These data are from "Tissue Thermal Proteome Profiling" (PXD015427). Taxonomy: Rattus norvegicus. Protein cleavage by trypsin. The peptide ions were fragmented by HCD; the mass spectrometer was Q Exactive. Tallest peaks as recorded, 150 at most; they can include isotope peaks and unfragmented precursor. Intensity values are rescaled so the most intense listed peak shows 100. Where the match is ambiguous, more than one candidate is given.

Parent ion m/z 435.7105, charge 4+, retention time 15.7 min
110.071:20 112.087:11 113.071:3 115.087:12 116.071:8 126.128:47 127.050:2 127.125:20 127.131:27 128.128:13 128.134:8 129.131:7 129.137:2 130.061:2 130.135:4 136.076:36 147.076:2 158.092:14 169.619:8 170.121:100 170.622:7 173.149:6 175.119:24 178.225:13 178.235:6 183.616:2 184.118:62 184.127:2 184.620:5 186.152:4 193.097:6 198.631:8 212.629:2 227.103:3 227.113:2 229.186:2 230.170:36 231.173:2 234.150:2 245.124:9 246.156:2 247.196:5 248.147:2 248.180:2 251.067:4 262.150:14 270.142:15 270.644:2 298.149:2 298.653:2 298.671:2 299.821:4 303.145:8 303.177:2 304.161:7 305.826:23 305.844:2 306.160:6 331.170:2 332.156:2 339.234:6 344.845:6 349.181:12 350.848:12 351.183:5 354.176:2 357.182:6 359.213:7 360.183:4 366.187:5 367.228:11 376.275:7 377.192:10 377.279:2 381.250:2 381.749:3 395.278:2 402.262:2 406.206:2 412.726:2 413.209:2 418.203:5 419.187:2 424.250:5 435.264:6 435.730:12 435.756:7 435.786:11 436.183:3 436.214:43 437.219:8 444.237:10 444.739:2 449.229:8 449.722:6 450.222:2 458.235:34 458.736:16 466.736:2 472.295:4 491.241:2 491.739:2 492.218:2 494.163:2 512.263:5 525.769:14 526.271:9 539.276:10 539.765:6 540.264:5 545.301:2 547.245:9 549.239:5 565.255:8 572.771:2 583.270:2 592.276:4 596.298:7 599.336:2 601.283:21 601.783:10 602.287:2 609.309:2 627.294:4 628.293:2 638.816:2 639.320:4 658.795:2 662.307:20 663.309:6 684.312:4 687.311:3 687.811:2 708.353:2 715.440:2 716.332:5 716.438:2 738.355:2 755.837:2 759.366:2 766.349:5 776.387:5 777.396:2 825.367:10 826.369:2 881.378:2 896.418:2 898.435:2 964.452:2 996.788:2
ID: (tmt)-HGDGYRYPESSSR [90%]
PTMs: a TMT 6/10/11-plex tag on the N-terminus
Theoretical neutral mass: 1738.8226 Da
Precursor mass error: -5.6 ppm
Share of listed intensity explained: 58%
Backbone bonds with an ion: 11 of 12
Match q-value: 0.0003
Precursor neutral mass: 1738.813 Da
Peaks accounted for:
m/z 175.119: y1
m/z 262.150: y2
m/z 349.181: y3
m/z 565.255: y5
m/z 662.307: y6
m/z 825.367: y7
m/z 491.241: y8++
m/z 572.771: y9++
m/z 601.283: y10++
m/z 658.795: y11++
m/z 687.311: y12++
m/z 367.228: b1
m/z 184.118: b1++
m/z 424.250: b2
m/z 212.629: b2++
m/z 539.276: b3
m/z 270.142: b3++
m/z 596.298: b4
m/z 298.653: b4++
m/z 759.366: b5
m/z 458.235: b6++
m/z 305.826: b6+++
m/z 539.765: b7++
m/z 360.183: b7+++
m/z 158.092: y1-NH3
m/z 245.124: y2-NH3
m/z 331.170: y3-H2O
m/z 332.156: y3-NH3
m/z 418.203: y4-H2O
m/z 419.187: y4-NH3
m/z 547.245: y5-H2O
m/z 964.452: y8-NH3
m/z 592.276: y10-H2O++
m/z 898.435: b6-NH3
m/z 449.229: b6-H2O++
m/z 449.722: b6-NH3++
m/z 339.234: a1
m/z 227.103: int. PE
m/z 377.192: int. GYR
m/z 492.218: int. DGYR
m/z 110.071: imm. H
m/z 112.087: imm. R-NH3
m/z 136.076: imm. Y
m/z 230.170: intact tag
m/z 126.128: reporter
m/z 127.125: reporter
m/z 127.131: reporter
m/z 128.128: reporter
m/z 128.134: reporter
m/z 129.131: reporter
m/z 129.137: reporter
m/z 130.135: reporter
m/z 184.620: b1++ 13C
m/z 231.173: intact tag 13C
m/z 270.644: b3++ 13C
m/z 306.160: b6+++ 13C
m/z 450.222: b6-NH3++ 13C
m/z 458.736: b6++ 13C
m/z 491.739: y8++ 13C
m/z 540.264: b7++ 13C
m/z 601.783: y10++ 13C
m/z 602.287: y10++ 13C2
m/z 663.309: y6 13C
m/z 687.811: y12++ 13C
m/z 826.369: y7 13C